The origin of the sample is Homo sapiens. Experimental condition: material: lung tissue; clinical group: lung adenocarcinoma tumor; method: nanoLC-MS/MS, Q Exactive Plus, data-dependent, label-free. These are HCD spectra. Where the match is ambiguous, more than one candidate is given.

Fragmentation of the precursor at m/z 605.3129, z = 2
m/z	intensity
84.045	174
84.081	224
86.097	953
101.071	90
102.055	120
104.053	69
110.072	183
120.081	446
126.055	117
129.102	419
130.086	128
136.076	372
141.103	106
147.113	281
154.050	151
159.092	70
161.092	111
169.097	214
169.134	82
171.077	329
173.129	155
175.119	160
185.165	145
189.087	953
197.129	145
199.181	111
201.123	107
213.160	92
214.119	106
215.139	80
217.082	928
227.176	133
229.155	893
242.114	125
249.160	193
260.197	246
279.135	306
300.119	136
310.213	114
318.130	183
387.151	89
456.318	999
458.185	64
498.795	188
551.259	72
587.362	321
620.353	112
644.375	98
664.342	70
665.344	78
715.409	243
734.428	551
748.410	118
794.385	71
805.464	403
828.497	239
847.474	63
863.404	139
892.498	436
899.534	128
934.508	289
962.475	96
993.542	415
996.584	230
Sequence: SETSAFMPVLK
Est. probability: 99%
Modified residues: none | Explained intensity: 59% | From protein: Protein transport protein Sec31A (SEC31A, O94979) | Species: Homo sapiens | Observed mass: 1208.611 Da
Matched peaks: y4 = 456.318, L/I immonium = 86.097, a2 = 189.087, b2 = 217.082, y6 = 734.428, F immonium = 120.081, y8 = 892.498, y1-H2O = 129.102, y9 = 993.542, y7 = 805.464, y5 = 587.362, y1 = 147.113, y2 = 260.197, K-NH3 immonium = 84.081, b3 = 318.130, E-H2O immonium = 84.045, int. VL-CO = 185.165, int. PV = 197.129, b3-H2O = 300.119, y1-NH3 = 130.086, E immonium = 102.055, int. PVL = 310.213, int. VL = 213.160, b4-H2O = 387.151, int. PV-CO = 169.134, M immonium = 104.053, b5-H2O = 458.185